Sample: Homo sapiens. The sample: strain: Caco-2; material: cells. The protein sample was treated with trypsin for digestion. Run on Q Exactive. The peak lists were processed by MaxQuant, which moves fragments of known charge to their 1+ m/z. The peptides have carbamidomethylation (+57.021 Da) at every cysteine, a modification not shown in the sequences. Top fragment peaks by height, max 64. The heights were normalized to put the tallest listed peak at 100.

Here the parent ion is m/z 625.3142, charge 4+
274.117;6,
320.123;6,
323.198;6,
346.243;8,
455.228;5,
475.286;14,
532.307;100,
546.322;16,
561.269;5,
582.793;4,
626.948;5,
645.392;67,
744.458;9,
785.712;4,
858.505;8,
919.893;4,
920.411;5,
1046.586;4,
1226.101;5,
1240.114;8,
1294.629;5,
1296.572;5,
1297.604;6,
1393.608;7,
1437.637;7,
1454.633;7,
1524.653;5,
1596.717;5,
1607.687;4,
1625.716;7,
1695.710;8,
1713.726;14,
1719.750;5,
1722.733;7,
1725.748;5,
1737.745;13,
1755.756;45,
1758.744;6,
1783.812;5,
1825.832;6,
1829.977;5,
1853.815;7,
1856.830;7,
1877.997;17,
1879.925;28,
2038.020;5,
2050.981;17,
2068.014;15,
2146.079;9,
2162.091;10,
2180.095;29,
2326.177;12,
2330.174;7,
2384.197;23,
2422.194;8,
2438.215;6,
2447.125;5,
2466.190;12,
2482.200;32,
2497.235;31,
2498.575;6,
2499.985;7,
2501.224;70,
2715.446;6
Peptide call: NGFIQSLKDDPSQSTNVLGEAKK plus a sodium ion in place of a proton (+21.982 Da), site not determined - 0.40 / something unlisted - 0.60
Peak labels: 323.198 = y6^2+, 346.243 = y3, 475.286 = y4, 532.307 = y5, 645.392 = y6, 744.458 = y7, 858.505 = y8, 1046.586 = y10, 1737.745 = b16-NH3, 2162.091 = y20-H2O, 2180.095 = y20, 2384.197 = y22